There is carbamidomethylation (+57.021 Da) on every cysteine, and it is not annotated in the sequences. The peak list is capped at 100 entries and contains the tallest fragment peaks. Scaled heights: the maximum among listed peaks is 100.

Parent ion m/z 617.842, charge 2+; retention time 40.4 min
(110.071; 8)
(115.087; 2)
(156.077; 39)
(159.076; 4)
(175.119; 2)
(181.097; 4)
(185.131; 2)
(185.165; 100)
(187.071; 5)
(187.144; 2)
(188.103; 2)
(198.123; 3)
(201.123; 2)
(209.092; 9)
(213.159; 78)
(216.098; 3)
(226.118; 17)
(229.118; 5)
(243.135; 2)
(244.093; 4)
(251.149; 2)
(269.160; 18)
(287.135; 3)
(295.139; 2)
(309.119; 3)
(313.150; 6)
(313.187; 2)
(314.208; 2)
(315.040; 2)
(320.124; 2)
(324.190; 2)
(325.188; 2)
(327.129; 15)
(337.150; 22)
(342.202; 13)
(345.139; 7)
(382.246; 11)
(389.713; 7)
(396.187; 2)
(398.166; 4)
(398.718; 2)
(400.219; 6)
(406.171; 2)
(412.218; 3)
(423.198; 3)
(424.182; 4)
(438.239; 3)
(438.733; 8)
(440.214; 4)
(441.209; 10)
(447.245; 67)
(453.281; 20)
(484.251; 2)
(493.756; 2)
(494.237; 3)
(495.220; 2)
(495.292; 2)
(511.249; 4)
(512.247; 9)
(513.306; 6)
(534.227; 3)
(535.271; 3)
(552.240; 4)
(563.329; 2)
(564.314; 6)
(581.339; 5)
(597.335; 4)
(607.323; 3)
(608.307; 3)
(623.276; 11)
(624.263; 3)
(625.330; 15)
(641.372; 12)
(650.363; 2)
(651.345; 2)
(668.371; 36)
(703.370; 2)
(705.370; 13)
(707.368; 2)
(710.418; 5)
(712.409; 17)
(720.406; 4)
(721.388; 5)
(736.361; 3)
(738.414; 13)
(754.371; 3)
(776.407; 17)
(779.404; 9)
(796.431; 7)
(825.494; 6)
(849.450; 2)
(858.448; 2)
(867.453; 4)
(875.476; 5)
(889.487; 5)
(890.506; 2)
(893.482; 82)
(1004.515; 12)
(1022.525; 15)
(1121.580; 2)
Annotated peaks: 185.165 a2; 893.482 y8; 213.159 b2; 447.245 y8++; 156.077 y1; 668.371 y6; 453.281 y4; 269.160 y2; 226.118 PQ internal; 1022.525 y9; 625.330 PQSQAL internal; 342.202 b3; 1004.515 y9-H2O; 382.246 y3; 441.209 PQSQ internal; 779.404 y7-NH3; 512.247 PQSQA internal; 438.733 y8-NH3++; 110.071 immonium H; 796.431 y7; 389.713 y7-H2O++; 313.150 PQS internal; 564.314 y5-NH3; 400.219 SQAL internal; 581.339 y5; 875.476 y8-H2O; 229.118 VE internal; 287.135 SQA internal; 198.123 PQ-CO internal; 438.239 y8-H2O++; 216.098 QS internal; 398.718 y7++; 314.208 a3; 651.345 y6-NH3; 201.123 VE-CO internal; 251.149 y2-H2O; 650.363 y6-H2O; 324.190 b3-H2O; 313.187 QAL internal; 295.139 PQS-H2O internal; 188.103 QS-CO internal
Best match: LVEPQSQALLH (firm)
Matched intensity: 69%; Cleavages seen: 9 of 10; Order not shown by the fragments: L1-V2

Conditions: Derived from Homo sapiens. The data were collected using HCD fragmentation.